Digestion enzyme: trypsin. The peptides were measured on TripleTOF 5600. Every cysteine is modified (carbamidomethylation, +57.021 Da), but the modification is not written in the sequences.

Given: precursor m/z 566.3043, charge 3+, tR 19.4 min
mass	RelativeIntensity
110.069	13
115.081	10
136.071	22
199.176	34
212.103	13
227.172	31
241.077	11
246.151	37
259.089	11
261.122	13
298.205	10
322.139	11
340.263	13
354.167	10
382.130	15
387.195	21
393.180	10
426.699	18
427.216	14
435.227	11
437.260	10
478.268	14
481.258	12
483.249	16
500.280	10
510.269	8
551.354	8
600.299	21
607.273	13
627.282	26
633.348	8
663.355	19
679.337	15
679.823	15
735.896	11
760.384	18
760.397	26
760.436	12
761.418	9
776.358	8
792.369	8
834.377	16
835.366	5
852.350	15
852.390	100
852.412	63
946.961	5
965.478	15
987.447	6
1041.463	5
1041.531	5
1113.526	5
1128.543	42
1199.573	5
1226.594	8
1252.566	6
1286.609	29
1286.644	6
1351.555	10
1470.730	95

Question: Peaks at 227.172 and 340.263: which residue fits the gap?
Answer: Observed 113.091, residue mass 113.084, matched to leucine or isoleucine (L/I).

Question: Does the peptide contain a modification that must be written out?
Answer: No reportable modification.

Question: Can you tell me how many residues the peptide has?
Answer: It contains 15 residues.

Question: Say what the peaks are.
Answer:
m/z 110.069: imm. H
m/z 227.172: b2
m/z 322.139: int. SAY
m/z 340.263: b3
m/z 426.699: y7(2+)
m/z 483.249: y8(2+)
m/z 551.354: b6-H2O
m/z 600.299: y10(2+)
m/z 627.282: y5
m/z 679.337: y12(2+)
m/z 834.377: y7-H2O
m/z 835.366: y7-NH3
m/z 852.390: y7
m/z 965.478: y8
m/z 1128.543: y9
m/z 1199.573: y10
m/z 1286.609: y11
m/z 1470.730: y13

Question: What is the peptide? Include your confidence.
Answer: LIIASAYLPQHEDAR
Confidence: high

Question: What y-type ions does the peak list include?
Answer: y5, y7, y8, y9, y10, y11, y12 and y13.

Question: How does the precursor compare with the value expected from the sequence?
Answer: The computed m/z is 566.3054; the error is therefore -2.0 ppm.

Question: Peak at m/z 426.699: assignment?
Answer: m/z 426.699 is y7(2+): the last 7 residues (PQHEDAR), charge 2+.